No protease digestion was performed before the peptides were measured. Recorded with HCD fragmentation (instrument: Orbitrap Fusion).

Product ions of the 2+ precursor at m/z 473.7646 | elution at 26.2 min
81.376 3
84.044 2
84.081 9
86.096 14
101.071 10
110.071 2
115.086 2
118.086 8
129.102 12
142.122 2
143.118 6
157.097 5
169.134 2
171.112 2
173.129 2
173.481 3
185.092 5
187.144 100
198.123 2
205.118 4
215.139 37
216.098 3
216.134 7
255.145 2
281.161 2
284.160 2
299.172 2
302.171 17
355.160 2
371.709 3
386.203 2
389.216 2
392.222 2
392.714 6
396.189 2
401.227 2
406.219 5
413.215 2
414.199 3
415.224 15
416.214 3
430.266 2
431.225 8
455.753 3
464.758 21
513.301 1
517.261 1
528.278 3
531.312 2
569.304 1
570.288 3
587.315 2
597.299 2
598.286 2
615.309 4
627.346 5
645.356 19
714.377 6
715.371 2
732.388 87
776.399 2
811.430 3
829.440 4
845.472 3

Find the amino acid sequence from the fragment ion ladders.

The precursor m/z of 473.7646 at charge 2+ translates to a neutral mass of 945.515 Da.

y ions: C-terminus first, starting mass water plus a proton (19.018):
y1 118.086: +99.068 = V
y2 205.118: +87.032 = S
y4 416.214: +211.096 = tentatively N + P, order unknown
y5 517.261: +101.047 = T
y7 732.388: +215.127 = tentatively K + S, order unknown
y8 845.472: +113.084 = L/I
MH+ - last y ion: 101.05 = T

The b series is read from the N-terminus and starts from a proton (1.007):
b2 215.139: +214.132 = tentatively L/I + T, order unknown
b3 302.171: +87.032 = S
b4 430.266: +128.095 = K
b5 531.312: +101.046 = T
b6 645.356: +114.044 = N
b8 829.440: +184.084 = tentatively P + S, order unknown
Step from the last b ion to MH+ less water: 99.07 = V

The complement of y 205.118 lies 97.06 from b 645.356: P

The match is TLSKTNPSV (calculated mass 945.513 Da). These steps cannot tell L from I.

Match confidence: 0.99
Annotated peaks: K-NH3 immonium at 84.08 | L/I immonium at 86.10 | y1 at 118.09 | int(PS-CO) at 157.10 | int(PS) at 185.09 | a2 at 187.14 | int(SK-H2O) at 198.12 | y2 at 205.12 | b2 at 215.14 | int(TN) at 216.10 | int(SK) at 216.13 | b3-H2O at 284.16 | b3 at 302.17 | b7²⁺ at 371.71 | b8-H2O²⁺ at 406.22 | b8²⁺ at 415.22 | y4 at 416.21 | b4 at 430.27 | int(SKTN) at 431.23 | precursor-H2O²⁺ at 464.76 | b5-H2O at 513.30 | y5 at 517.26 | b5 at 531.31 | b6-H2O at 627.35 | b6 at 645.36 | y7-H2O at 714.38 | y7 at 732.39 | b8-H2O at 811.43 | b8 at 829.44 | y8 at 845.47